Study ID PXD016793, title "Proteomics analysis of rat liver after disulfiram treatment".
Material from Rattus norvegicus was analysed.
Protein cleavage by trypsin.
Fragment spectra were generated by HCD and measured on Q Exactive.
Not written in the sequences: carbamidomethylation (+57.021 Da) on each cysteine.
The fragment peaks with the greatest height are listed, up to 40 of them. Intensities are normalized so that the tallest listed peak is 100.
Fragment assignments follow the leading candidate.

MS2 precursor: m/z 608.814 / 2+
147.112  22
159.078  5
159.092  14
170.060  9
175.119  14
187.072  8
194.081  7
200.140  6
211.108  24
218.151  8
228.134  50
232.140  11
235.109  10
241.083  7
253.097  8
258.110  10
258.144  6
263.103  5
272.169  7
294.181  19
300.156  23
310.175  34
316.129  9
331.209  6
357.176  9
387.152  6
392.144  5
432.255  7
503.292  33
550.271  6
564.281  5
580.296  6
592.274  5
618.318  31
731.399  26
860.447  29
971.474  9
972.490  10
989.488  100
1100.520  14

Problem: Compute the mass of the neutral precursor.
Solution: That works out to 1215.613 Da: (m/z − 1.00728) × 2.

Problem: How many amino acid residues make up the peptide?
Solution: It has 11 residues.

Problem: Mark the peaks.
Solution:
159.078 internal DA-CO
175.119 y1
187.072 internal DA
200.140 a2
211.108 b2-NH3
228.134 b2
232.140 y2
258.110 internal QE
258.144 internal TVG
300.156 internal LDA
331.209 y3
357.176 b3
387.152 internal QEE
432.255 y4
503.292 y5
550.271 y10-H2O(2+)
618.318 y6
731.399 y7
860.447 y8
971.474 y9-H2O
989.488 y9
1100.520 y10-NH3

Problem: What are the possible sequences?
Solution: VQEELDATVGR (0.99)

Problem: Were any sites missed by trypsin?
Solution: No site was missed.

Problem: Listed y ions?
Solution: y1, y2, y3, y4, y5, y6, y7, y8 and y9.

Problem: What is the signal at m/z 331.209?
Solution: Assignment for m/z 331.209: y3, i.e. the last 3 residues (VGR), charge 1+.

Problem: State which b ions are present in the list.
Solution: b2 and b3.